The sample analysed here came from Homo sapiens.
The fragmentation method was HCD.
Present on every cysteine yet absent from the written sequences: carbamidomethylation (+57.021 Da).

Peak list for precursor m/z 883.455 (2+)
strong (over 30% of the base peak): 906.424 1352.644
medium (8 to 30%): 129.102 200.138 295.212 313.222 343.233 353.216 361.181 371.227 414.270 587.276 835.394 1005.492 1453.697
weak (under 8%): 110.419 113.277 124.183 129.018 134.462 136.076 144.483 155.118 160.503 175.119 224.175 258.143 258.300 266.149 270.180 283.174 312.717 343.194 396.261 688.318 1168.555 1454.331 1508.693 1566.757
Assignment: (carb)-RITPSYVAFTPEGER (fairly confident, 90%)
Formula: C78H120N22O25 | Protein match: Endoplasmic reticulum chaperone BiP (HSPA5, P11021) | Organism: Homo sapiens
Fragment annotation: imm. Y = 136.076, y1+ = 175.119, y3+ = 361.181, y5+ = 587.276, y6+ = 688.318, y7+ = 835.394, y8+ = 906.424, y9+ = 1005.492, y10+ = 1168.555, y12+ = 1352.644, y13+ = 1453.697, y14+ = 1566.757